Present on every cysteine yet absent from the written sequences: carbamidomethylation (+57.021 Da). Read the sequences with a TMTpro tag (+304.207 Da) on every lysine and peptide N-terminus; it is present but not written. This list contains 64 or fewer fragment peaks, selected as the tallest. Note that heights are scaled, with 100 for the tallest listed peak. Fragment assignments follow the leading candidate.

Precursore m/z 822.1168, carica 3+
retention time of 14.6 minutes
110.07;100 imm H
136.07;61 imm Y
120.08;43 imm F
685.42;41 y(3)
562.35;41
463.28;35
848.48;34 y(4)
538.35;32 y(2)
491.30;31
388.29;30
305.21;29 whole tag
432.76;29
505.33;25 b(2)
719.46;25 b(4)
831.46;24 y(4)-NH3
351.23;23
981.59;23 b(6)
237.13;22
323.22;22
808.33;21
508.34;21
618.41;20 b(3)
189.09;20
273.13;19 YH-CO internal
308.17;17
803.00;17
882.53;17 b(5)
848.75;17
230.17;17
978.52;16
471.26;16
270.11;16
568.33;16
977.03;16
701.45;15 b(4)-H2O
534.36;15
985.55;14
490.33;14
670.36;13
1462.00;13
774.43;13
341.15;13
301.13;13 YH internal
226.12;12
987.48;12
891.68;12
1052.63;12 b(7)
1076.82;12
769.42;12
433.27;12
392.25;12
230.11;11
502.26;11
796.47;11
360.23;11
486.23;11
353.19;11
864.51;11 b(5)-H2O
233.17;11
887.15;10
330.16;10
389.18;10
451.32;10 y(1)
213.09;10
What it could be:
* SIITYVATYYHYFSK: confident
Mods: only the fixed ones; Formula: C107[13C]14H176N20[15N]4O30; Calculated monoisotopic mass: 2463.3335 Da; Precursor neutral mass: 2463.329 Da; Residues whose order the peaks leave open: S1-I2, T8-H11

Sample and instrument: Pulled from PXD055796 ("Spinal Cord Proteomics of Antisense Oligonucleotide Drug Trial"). The sample was obtained from Homo sapiens. Experimental condition: run type: fraction series; material: spinal cord tissue; extract: high-pH reversed-phase peptide fraction; fraction: 57. The digestion used trypsin. Instrument = Orbitrap Astral; fragmentation = HCD.